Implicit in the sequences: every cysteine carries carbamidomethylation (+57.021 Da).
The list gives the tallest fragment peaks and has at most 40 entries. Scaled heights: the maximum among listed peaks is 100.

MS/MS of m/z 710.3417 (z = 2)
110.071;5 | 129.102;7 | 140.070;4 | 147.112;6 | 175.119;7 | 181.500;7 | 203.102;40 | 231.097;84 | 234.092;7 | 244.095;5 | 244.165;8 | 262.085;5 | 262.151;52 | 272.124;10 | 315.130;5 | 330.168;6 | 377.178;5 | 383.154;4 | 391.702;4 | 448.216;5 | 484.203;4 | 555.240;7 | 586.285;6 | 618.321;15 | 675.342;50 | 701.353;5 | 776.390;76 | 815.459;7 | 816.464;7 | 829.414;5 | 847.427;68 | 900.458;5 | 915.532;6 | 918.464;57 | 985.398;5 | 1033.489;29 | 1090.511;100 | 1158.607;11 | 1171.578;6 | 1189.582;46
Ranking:
  TEVGDAATGGLADSR	0.99
Mods: none
Precursor error: +3.6 ppm
Intensity explained: 88%
Species: Toxoplasma gondii
Fragment matches: y1 at 175.12 | y2 at 262.15 | y3 at 377.18 | y4 at 448.22 | y6 at 618.32 | y7 at 675.34 | y8 at 776.39 | y9 at 847.43 | y10 at 918.46 | y11 at 1033.49 | y12 at 1090.51 | y13 at 1189.58 | b2 at 231.10 | b3 at 330.17 | y9-H2O at 829.41 | y10-H2O at 900.46 | y13-H2O at 1171.58 | y13-H2O++ at 586.29 | b5-H2O at 484.20 | b6-H2O at 555.24 | a2 at 203.10 | GDA internal at 244.10 | VGD internal at 272.12 | GDAA internal at 315.13

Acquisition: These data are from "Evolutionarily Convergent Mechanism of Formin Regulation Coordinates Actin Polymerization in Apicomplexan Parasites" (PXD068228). organism=Toxoplasma gondii ME49. The sample: strain: ME49; extract: in-gel tryptic digest. The digesting enzyme was trypsin. The spectra were recorded on Orbitrap Eclipse.